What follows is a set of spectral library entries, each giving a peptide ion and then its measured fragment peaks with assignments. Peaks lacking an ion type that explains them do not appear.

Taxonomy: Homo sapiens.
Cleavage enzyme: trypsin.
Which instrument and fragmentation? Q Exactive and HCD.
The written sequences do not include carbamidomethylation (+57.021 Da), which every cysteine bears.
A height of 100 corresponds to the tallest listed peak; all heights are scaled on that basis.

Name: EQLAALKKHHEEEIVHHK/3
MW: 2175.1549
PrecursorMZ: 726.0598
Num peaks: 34
102.055 16 a1
110.071 100 imm(H)
129.102 39 y1-H2O
147.113 14 y1
240.098 61 b2-H2O
241.082 15 b2-NH3
258.108 81 b2
266.161 32 y2-H2O
275.125 16 internal HH
284.171 61 y2
353.181 42 b3-H2O
371.192 17 b3
421.230 28 y3
424.219 22 b4-H2O
579.284 24 y9++
640.357 15 y16+++
647.817 18 y10++
711.863 16 y11++
720.054 75 prec-H2O+++
762.419 12 y6
775.911 24 y12++
832.452 27 y13++
867.971 51 y14++
878.471 18 b15++
891.466 19 y7
894.487 12 y15-H2O++
903.491 78 y15++
937.996 28 b16-H2O++
947.001 27 b16++
960.032 62 y16++
1001.591 13 b9-H2O
1020.508 26 y8
1157.566 25 y9
1294.628 21 y10
Confidence in the match: 99%